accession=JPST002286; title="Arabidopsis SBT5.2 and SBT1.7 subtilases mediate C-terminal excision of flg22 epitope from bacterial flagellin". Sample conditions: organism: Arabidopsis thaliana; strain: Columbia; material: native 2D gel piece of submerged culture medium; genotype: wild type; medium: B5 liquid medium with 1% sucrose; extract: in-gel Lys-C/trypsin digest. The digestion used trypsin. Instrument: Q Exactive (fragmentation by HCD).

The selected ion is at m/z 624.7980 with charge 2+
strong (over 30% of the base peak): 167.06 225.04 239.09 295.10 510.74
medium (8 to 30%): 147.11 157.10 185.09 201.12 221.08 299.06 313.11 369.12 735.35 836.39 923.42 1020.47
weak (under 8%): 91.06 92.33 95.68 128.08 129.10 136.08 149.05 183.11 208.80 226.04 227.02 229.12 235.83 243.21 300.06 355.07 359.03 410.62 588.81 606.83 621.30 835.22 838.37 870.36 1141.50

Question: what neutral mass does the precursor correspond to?
1247.581 Da, calculated as (m/z − 1.00728) × 2.

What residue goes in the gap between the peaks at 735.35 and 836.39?
Subtraction gives 101.04, which matches the residue mass of threonine (T) (101.05).

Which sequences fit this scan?
1) IDPSTNC(cam)NSIK - 99%

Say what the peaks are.
147.11 (y1 +K), 621.30 (y5), 735.35 (y6 +N), 836.39 (y7 +T), 923.42 (y8 +S), 1020.47 (y9 +P), 510.74 (y9(2+)), 229.12 (b2 +ID), 129.10 (y1-H2O), 201.12 (a2)

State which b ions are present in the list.
b2.